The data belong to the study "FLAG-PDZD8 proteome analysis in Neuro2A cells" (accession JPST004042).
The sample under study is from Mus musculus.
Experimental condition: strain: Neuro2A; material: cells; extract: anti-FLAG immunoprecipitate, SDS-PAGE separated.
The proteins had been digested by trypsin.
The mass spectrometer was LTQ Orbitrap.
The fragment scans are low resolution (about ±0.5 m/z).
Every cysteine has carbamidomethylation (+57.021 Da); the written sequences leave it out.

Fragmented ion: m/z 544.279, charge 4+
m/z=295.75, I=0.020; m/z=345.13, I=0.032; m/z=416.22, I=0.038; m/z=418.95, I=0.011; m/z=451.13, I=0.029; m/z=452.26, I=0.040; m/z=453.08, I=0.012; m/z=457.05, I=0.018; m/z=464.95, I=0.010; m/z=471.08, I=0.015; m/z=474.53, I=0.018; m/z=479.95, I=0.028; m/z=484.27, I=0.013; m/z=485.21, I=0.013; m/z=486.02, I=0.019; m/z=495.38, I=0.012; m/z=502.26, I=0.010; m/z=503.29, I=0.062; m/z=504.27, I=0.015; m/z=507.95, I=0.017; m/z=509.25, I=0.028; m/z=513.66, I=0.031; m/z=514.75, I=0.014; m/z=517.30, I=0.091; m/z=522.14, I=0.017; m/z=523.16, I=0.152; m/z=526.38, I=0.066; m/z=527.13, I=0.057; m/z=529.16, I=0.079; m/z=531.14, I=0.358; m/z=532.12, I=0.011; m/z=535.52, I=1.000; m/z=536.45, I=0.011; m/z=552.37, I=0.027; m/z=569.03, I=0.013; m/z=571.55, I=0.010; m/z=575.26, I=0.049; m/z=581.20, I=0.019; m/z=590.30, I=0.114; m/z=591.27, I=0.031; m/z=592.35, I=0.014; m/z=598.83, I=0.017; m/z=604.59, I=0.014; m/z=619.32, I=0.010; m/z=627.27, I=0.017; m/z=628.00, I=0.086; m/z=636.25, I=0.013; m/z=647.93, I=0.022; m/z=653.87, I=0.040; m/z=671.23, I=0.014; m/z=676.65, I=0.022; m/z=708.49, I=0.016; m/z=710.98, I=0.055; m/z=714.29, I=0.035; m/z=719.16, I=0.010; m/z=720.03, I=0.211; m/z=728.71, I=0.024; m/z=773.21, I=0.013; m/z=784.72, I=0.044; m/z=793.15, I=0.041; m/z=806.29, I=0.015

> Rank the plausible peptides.
QSSAKQEGVKDLPSESSAPTK
Match probability: 99%
Not ruled out: none found

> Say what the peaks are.
mz,ion
345.13,y(3)
416.22,y(4)
503.29,y(5)
504.27,y(5) iso1
523.16,b(15)-H2O^3
590.30,y(6)
591.27,y(6) iso1